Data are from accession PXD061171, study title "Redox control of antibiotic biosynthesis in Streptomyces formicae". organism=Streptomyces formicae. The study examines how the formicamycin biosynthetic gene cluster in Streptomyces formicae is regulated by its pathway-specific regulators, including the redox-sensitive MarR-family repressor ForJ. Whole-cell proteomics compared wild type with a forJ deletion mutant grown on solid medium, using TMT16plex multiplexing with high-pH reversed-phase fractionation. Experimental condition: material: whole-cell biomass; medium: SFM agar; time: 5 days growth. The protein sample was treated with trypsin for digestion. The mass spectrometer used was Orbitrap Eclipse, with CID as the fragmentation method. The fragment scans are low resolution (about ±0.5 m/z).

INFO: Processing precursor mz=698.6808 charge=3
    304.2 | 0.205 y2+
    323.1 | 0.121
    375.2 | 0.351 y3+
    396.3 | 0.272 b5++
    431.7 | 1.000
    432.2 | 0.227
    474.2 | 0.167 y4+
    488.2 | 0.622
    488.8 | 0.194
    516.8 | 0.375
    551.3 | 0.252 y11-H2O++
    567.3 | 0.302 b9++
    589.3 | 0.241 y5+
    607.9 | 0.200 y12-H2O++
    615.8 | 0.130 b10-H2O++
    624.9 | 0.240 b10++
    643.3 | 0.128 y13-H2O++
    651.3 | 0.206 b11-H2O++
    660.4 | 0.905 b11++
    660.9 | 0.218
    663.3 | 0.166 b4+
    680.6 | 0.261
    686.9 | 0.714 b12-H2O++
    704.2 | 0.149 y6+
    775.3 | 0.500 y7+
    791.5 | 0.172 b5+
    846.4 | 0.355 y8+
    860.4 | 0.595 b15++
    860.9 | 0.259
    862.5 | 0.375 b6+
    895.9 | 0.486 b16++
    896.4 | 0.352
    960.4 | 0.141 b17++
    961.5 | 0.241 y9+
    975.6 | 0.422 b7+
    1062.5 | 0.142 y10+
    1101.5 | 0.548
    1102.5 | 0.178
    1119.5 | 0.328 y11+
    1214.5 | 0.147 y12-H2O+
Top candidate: [TMTpro]-DATAQALGTDAADDVAER, 99%
PTMs: a TMTpro tag on the N-terminus
Calculated mass: 2093.0197 Da
Cleavages seen: 14 of 17
Protein: Iron-sulfur cluster assembly scaffold protein for SUF system, SufE2 (KY5_1841c, A0A291Q568)
Residues: 134-151
Organism: Streptomyces formicae
Measured neutral mass: 2093.021 Da